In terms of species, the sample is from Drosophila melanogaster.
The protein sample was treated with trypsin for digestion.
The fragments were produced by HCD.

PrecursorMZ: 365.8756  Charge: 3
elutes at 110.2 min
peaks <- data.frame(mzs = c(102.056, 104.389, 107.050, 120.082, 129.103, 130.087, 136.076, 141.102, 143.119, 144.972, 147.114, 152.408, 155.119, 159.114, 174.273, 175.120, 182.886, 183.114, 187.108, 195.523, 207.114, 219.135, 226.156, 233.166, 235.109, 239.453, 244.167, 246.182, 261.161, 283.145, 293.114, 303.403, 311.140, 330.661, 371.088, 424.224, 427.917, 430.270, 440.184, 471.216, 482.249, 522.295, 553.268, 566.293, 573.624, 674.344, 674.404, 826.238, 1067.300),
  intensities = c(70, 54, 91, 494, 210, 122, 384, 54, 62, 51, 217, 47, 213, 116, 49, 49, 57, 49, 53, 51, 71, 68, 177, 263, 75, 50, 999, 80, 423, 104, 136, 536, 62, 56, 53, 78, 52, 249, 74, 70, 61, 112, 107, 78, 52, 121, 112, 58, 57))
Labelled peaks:
147.11 → y1
244.17 → y2
430.27 → y4
261.16 → b2
424.22 → b3
553.27 → b4
129.10 → y1-H2O
130.09 → y1-NH3
226.16 → y2-H2O
233.17 → a2
159.11 → int. SV-CO
187.11 → int. SV
283.15 → int. FY-CO
293.11 → int. YE
311.14 → int. FY
440.18 → int. FYE
102.06 → Imm-E
120.08 → Imm-F
136.08 → Imm-Y
Peptide call: LFYELSVPK
Assignment confidence: 0.99
Modified residues: none
Elemental formula: C54H82N10O14
Monoisotopic mass: 1094.6012 Da
Error: +3.4 ppm
Share of listed intensity explained: 63%
Bond coverage: 6 of 8
Measured neutral mass: 1094.605 Da